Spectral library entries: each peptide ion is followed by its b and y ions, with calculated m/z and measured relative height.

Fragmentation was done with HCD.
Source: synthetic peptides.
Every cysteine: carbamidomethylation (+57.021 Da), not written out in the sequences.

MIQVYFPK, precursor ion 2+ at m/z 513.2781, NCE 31
147.113|80 <y(1)>
244.166|950 <y(2)>
245.132|300 <b(2)>
277.652|20 <y(4)++>
373.190|240 <b(3)>
391.234|310 <y(3)>
447.758|40 <y(7)++>
472.259|40 <b(4)>
554.297|320 <y(4)>
635.322|20 <b(5)>
653.366|440 <y(5)>
781.424|1000 <y(6)>
894.508|190 <y(7)>

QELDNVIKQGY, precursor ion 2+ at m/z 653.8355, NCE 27
182.081|370 <y(1)>
239.103|230 <y(2)>
258.108|370 <b(2)>
367.161|280 <y(3)>
371.193|150 <b(3)>
486.219|60 <b(4)>
495.256|1000 <y(4)>
534.788|50 <b(9)++>
563.299|140 <b(10)++>
608.340|680 <y(5)>
699.331|110 <b(6)>
707.409|230 <y(6)>
812.415|110 <b(7)>
821.452|260 <y(7)>
936.479|310 <y(8)>
1049.563|390 <y(9)>
1125.590|60 <b(10)>
1178.605|60 <y(10)>

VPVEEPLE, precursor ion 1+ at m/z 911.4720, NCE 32
148.060|30 <y(1)>
197.128|580 <b(2)>
261.145|250 <y(2)>
296.197|200 <b(3)>
358.197|1000 <y(3)>
425.239|570 <b(4)>
487.240|90 <y(4)>
554.282|900 <b(5)>
651.335|110 <b(6)>
764.419|90 <b(7)>
812.404|150 <y(7)>

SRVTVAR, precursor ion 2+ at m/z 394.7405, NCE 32
175.119|1000 <y(1)>
244.140|200 <b(2)>
246.156|160 <y(2)>
343.209|120 <b(3)>
345.224|130 <y(3)>
351.224|100 <y(6)++>
444.257|210 <b(4)>
446.272|700 <y(4)>
543.325|460 <b(5)>
545.341|970 <y(5)>
614.362|430 <b(6)>

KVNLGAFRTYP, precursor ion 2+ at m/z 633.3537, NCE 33
116.071|244 <y(1)>
228.171|115 <b(2)>
279.134|26 <y(2)>
342.214|77 <b(3)>
443.767|13 <b(8)++>
455.298|51 <b(4)>
494.290|26 <b(9)++>
536.283|51 <y(4)>
569.306|13 <y(10)++>
575.822|141 <b(10)++>
583.356|13 <b(6)>
683.351|103 <y(5)>
754.388|115 <y(6)>
811.410|821 <y(7)>
924.494|269 <y(8)>
1038.537|1000 <y(9)>
1137.605|385 <y(10)>
1150.637|51 <b(10)>

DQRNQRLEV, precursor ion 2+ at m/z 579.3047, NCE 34
118.086|10 <y(1)>
244.093|20 <b(2)>
399.702|50 <b(6)++>
400.194|20 <b(3)>
457.762|20 <y(7)++>
516.314|10 <y(4)>
520.765|50 <b(8)++>
521.791|1000 <y(8)++>
644.373|10 <y(5)>
758.416|30 <y(6)>

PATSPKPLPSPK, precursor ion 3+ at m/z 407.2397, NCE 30
147.113|70 <y(1)>
169.097|280 <b(2)>
214.629|10 <y(4)++>
244.166|620 <y(2)>
270.145|120 <b(3)>
291.666|50 <b(6)++>
319.697|190 <y(6)++>
331.198|100 <y(3)>
357.177|270 <b(4)>
396.734|90 <b(8)++>
428.250|830 <y(4)>
432.271|120 <y(8)++>
445.261|20 <b(9)++>
454.230|80 <b(5)>
475.787|120 <y(9)++>
488.777|30 <b(10)++>
526.311|110 <y(10)++>
537.303|20 <b(11)++>
541.334|150 <y(5)>
561.830|270 <y(11)++>
582.325|70 <b(6)>
638.387|1000 <y(6)>
766.482|30 <y(7)>
792.461|40 <b(8)>
863.535|110 <y(8)>
950.567|30 <y(9)>

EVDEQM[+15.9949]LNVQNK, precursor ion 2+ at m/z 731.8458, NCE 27
147.113|360 <y(1)>
229.118|220 <b(2)>
261.156|1000 <y(2)>
389.214|640 <y(3)>
488.283|410 <y(4)>
602.326|620 <y(5)>
617.790|310 <y(10)++>
715.410|690 <y(6)>
748.282|260 <b(6)>
862.445|550 <y(7)>
990.504|380 <y(8)>
1234.573|420 <y(10)>

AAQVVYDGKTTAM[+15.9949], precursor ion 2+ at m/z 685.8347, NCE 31
136.074|40 <immonium Y>
143.081|180 <b(2)>
166.053|160 <y(1)>
237.090|100 <y(2)>
271.140|1000 <b(3)>
338.138|30 <y(3)>
370.208|660 <b(4)>
439.186|60 <y(4)>
451.700|20 <y(8)++>
469.277|170 <b(5)>
567.281|50 <y(5)>
624.302|250 <y(6)>
632.340|20 <b(6)>
739.329|330 <y(7)>
747.367|30 <b(7)>
902.392|790 <y(8)>
1001.461|500 <y(9)>
1033.531|10 <b(10)>
1100.529|170 <y(10)>